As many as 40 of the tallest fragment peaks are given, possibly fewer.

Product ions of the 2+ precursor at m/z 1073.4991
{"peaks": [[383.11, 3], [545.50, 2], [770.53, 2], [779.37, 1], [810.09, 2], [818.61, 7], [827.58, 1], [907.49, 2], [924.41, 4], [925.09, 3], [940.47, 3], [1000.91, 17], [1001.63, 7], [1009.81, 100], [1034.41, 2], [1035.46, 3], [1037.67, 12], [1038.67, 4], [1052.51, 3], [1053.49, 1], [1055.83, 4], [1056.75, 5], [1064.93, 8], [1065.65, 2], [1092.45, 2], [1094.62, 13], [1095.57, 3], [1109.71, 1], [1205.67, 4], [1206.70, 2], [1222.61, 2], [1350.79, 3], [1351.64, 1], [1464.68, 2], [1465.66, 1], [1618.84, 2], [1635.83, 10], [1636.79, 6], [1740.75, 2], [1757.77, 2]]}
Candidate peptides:
1. GAPGP(ox)DGNNGAQGPP(ox)GPQGVQGGK | 45%
2. GAP(ox)GPDGNNGAQGPP(ox)GPQGVQGGK | 45%
Species: Homo sapiens
Peak identities (best match): 545.50 y6, 770.53 y8, 779.37 b9-NH3, 818.61 y18(2+), 827.58 y9, 907.49 b11-NH3, 924.41 b11, 940.47 y10, 1000.91 y22-H2O(2+) or y22-NH3(2+), 1009.81 y22(2+), 1034.41 b12-H2O, 1035.46 b12-NH3, 1037.67 y11, 1038.67 y11 13C, 1052.51 b12, 1053.49 b12 13C, 1092.45 b13-NH3, 1094.62 y12, 1095.57 y12 13C, 1205.67 y13-NH3, 1350.79 y15, 1351.64 y15 13C, 1618.84 y18-NH3, 1635.83 y18, 1636.79 y18 13C, 1757.77 b20

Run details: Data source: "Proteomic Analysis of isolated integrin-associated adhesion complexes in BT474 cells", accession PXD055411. Sample source (organism): Homo sapiens. Data were collected on LTQ FT. Expect fragment mass errors of up to 0.5 m/z.